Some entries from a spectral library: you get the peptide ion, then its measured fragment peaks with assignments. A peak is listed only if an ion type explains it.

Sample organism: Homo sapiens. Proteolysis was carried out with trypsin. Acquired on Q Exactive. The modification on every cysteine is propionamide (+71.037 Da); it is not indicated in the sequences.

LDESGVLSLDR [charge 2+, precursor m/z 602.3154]
60.045 <2> immonium S
72.081 <30> immonium V
84.045 <5> immonium E-H2O
86.097 <100> immonium L/I
88.040 <2> immonium D
102.055 <14> immonium E
112.087 <2> immonium R-NH3
175.119 <13> y1
201.123 <19> a2
229.118 <23> b2
244.129 <1> int(SGV)
290.145 <1> y2
343.198 <6> y6-NH3++
358.160 <2> b3
403.227 <3> y3
490.261 <11> y4
702.411 <2> y6
759.434 <6> y7
846.460 <4> y8
Chance of being right: 0.99